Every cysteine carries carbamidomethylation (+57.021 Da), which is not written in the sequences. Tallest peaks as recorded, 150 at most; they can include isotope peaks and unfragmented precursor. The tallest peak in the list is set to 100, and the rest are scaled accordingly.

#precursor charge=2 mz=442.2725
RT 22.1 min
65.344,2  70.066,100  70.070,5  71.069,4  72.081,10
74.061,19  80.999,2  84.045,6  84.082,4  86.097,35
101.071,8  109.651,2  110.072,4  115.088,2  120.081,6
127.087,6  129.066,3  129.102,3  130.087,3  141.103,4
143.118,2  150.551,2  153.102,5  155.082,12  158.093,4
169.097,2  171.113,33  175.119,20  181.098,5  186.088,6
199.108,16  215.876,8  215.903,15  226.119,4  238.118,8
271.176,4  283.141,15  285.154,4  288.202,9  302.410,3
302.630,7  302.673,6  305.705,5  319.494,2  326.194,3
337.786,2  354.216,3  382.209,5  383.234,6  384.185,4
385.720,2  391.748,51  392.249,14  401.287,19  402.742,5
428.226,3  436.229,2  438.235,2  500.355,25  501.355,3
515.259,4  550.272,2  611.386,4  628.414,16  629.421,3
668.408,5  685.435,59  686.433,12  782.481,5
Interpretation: TPGQVLLR
Confidence: 0.99
Precursor mass error: +2.0 ppm
Share of listed intensity explained: 81%
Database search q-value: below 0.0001
Protein: Aldo keto reductase family 1 member B4 (EmuJ_000155600, A0A087W014)
Taxon: Echinococcus multilocularis
Observed mass: 882.530 Da
Fragment assignments: 70.066 = imm P, 71.069 = imm P iso1, 72.081 = imm V, 74.061 = a1, 84.045 = imm Q-NH3, 86.097 = imm L/I, 101.071 = imm Q, 127.087 = internal PG-CO, 155.082 = internal PG, 158.093 = y1-NH3, 171.113 = a2, 175.119 = y1, 181.098 = b2-H2O, 186.088 = internal GQ, 199.108 = b2, 238.118 = b3-H2O, 271.176 = y2-NH3, 283.141 = internal PGQ, 285.154 = internal GQV, 288.202 = y2, 382.209 = internal PGQV, 383.234 = y7-NH3^2, 384.185 = b4, 391.748 = y7^2, 392.249 = y7^2 iso1, 401.287 = y3, 500.355 = y4, 501.355 = y4 iso1, 611.386 = y5-NH3, 628.414 = y5, 629.421 = y5 iso1, 668.408 = y6-NH3, 685.435 = y6, 686.433 = y6 iso1, 782.481 = y7

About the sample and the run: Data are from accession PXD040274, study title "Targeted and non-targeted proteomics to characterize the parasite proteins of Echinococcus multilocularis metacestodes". Organism(s): Echinococcus multilocularis. The sample: material: metacestode vesicle tissue; method: nanoLC C18, Q Exactive, data-dependent label-free. Enzyme: trypsin. Frag. method: HCD.